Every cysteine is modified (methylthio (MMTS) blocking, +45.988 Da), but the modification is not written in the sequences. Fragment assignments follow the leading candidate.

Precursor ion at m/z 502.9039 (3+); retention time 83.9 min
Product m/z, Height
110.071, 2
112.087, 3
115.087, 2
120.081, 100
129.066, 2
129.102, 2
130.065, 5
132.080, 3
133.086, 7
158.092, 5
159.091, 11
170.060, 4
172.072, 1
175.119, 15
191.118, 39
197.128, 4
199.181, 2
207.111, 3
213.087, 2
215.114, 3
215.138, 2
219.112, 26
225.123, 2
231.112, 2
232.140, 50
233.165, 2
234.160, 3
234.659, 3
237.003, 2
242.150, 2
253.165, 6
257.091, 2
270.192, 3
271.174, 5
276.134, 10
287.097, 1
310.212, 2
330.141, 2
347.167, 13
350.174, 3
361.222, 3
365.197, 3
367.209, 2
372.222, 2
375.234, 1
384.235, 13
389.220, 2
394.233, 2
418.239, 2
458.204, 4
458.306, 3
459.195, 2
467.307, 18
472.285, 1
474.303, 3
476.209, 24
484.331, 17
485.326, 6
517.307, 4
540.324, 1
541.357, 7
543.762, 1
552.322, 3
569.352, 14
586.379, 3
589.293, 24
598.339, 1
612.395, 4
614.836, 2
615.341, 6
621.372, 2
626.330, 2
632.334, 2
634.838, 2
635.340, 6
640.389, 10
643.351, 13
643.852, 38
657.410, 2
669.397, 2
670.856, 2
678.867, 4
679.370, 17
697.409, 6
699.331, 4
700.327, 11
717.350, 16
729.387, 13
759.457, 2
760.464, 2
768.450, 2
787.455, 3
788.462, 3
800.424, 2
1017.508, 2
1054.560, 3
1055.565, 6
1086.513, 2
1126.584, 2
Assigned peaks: 112.087 = imm(R-NH3), 120.081 = imm(F), 158.092 = y1-NH3, 159.091 = imm(W), 175.119 = y1, 287.097 = DGN internal, 365.197 = y6²⁺, 418.239 = y3, 517.307 = y4, 543.762 = y10²⁺, 632.334 = y5, 729.387 = y6, 800.424 = y7, 1086.513 = y10
Potential peptides:
  WSFDGNAPDVKDR (confident, 99%)
Bonds covered: 7 of 12
Source protein: Squalene synthase ERG9 (ERG9, P29704)
Position in protein: 108-120
Precursor neutral mass: 1505.690 Da
Order taken from the database: W1-F3, D4-N6, K11-D12

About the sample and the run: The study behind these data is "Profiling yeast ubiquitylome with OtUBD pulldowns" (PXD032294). Species of origin: Saccharomyces cerevisiae. Sample details: material: whole cell lysate, affinity pulldown eluate; medium: YPD; time: mid-exponential phase. enzyme=trypsin. Recorded on Q Exactive.